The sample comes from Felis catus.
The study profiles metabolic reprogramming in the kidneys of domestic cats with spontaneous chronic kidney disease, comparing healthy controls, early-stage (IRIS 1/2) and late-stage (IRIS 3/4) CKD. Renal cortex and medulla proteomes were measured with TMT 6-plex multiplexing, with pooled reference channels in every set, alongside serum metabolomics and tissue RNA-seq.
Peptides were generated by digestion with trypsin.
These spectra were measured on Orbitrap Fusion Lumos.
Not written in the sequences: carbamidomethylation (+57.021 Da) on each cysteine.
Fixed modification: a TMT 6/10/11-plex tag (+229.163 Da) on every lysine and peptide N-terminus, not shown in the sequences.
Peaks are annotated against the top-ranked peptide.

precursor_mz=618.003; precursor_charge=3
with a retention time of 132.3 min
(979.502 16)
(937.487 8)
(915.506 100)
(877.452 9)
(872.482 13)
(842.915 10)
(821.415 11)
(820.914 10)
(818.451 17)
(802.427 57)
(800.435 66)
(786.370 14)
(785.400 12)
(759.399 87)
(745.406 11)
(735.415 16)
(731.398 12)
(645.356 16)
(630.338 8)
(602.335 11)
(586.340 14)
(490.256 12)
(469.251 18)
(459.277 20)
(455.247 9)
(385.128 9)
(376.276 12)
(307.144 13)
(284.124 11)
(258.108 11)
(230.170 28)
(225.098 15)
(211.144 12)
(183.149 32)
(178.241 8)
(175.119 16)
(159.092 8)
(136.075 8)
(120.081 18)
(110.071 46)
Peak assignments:
175.119,y1
745.406,y5
802.427,y6
915.506,y7
586.340,b3
800.435,b5
937.487,b6
469.251,b6++
785.400,y6-NH3
110.071,imm(H)
120.081,imm(F)
136.075,imm(Y)
230.170,whole tag
Leading candidate: IENVDHLGFFIYR (confident)
Mods: only the fixed ones; Elemental formula: C85[13C]4H131N20[15N]O22; Intensity explained: 49%; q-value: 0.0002; Protein: Integral membrane protein 2 (ITM2B, A0ABI7ZB15); Residues the ladder does not order: I1-N3, V4-D5, F9-Y12